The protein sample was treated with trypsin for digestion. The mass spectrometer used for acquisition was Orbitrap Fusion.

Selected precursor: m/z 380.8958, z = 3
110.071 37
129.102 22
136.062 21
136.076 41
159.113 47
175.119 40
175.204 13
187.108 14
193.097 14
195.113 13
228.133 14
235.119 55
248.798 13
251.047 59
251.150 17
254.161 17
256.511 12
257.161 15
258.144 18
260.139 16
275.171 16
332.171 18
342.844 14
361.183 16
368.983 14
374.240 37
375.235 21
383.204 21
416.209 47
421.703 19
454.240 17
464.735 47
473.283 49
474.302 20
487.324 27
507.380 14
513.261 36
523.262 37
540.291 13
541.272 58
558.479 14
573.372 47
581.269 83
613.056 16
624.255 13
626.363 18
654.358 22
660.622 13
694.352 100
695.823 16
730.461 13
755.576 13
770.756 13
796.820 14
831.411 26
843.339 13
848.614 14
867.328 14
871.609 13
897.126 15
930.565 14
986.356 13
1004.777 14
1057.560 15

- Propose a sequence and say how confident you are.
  {"RPEASLLVQK": "99%"}

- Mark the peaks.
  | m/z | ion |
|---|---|
| 541.272 | b5 |
| 374.240 | y3 |
| 523.262 | b5-H2O |
| 487.324 | y4 |
| 654.358 | b6 |
| 129.102 | y1-H2O |
| 383.204 | b3 |
| 258.144 | y2-NH3 |
| 626.363 | a6 |
| 254.161 | b2 |
| 454.240 | b4 |
| 275.171 | y2 |
| 257.161 | y2-H2O |
Further peaks fit a co-eluting peptide: IPPHLGYGER (3+), giving y1 175.119, y3 361.183, y5 581.269, y6 694.352, y7 831.411